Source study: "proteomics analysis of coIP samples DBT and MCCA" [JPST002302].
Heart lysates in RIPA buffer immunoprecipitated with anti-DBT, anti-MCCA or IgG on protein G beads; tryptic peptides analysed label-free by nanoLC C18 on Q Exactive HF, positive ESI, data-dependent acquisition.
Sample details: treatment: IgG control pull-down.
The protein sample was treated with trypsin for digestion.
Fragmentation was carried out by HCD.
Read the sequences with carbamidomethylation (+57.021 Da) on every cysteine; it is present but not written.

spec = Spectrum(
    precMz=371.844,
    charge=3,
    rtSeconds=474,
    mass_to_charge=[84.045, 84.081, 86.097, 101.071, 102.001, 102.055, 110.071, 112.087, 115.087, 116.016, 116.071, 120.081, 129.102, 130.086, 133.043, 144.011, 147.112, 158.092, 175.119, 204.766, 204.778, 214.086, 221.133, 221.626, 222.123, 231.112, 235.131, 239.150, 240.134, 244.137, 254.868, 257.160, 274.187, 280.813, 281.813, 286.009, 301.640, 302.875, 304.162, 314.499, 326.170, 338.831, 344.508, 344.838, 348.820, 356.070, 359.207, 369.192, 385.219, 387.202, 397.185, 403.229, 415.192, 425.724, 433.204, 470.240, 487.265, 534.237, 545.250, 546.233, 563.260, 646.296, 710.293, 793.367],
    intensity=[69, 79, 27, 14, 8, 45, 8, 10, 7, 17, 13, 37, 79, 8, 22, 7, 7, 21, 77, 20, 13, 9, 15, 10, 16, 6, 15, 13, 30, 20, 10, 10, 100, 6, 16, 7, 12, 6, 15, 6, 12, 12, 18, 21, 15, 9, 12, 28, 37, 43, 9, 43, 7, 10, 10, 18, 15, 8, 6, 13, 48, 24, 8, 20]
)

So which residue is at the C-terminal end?
Arginine, symbol R.

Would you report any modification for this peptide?
Yes, specifically oxidation on M4.

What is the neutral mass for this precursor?
The m/z less the proton mass (1.00728), all multiplied by 3, is 1112.510 Da.

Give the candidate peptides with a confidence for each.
{"QKFM(+15.99)CEVR": "confident, 99%"}

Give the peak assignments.
immonium E-H2O 84.045 | immonium K-NH3 84.081 | a1 101.071 | immonium E 102.055 | immonium R-NH3 112.087 | b2-H2O²⁺ 120.081 | immonium C(cam) 133.043 | y1-NH3 158.092 | y1 175.119 | b2-H2O 239.150 | b2-NH3 240.134 | b2 257.160 | y2 274.187 | y3-H2O 385.219 | b3-NH3 387.202 | y3 403.229 | b4-CH4SO 487.265 | b4-NH3 534.237 | y4-H2O 545.250 | y4-NH3 546.233 | y4 563.260 | y5-CH4SO 646.296 | y5 710.293 | y6-CH4SO 793.367

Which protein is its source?
ATP-dependent RNA helicase A (Dhx9, O70133), residues 32 to 39.